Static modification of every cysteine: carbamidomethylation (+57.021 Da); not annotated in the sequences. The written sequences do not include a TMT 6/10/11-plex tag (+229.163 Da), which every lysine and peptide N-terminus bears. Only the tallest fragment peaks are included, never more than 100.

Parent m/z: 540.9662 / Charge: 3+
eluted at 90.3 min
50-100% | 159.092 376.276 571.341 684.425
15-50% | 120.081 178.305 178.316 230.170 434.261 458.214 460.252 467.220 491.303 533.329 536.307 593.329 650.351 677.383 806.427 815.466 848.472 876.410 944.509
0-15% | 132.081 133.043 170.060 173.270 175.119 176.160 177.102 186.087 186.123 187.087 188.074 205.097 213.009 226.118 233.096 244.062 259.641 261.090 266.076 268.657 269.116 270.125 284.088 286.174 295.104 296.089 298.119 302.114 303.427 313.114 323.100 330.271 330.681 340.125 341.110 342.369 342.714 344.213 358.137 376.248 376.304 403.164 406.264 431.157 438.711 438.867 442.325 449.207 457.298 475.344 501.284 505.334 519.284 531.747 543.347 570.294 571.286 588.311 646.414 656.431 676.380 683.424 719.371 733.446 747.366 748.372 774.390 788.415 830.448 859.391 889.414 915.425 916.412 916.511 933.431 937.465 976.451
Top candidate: NLNLMEWDK (confidence 0.99)
Precursor mass error: +1.3 ppm
Share of listed intensity explained: 42%
Measured neutral mass: 1619.877 Da
Residues the ladder does not order: none
Annotation: 376.276 is y1 | 491.303 is y2 | 677.383 is y3 | 806.427 is y4 | 937.465 is y5 | 344.213 is b1 | 457.298 is b2 | 571.341 is b3 | 684.425 is b4 | 815.466 is b5 | 944.509 is b6 | 330.681 is y3-NH3^2 | 788.415 is y4-H2O | 543.347 is a3 | 656.431 is a4 | 916.511 is a6 | 431.157 is EWD internal | 159.092 is Imm-W | 230.170 is tag ion

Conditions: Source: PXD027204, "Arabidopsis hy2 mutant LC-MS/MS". The sample was obtained from Arabidopsis thaliana. The study asks how the phytochromobilin synthase gene HY2 takes part in the salt stress response of Arabidopsis. Seedlings of wild type (Col-4) and the hy2 mutant were treated with 200 mM NaCl or water (mock) for 5 h. Proteins were compared by TMT6-labelled quantitative proteomics with peptide pre-fractionation. Conditions of this sample: strain: Col-4; material: seedlings; genotype: wild type; medium: half-strength Murashige and Skoog, 1% sucrose, agar; fraction: 5. Enzyme: trypsin. Mass spectrometer Orbitrap Fusion Lumos, fragmentation HCD.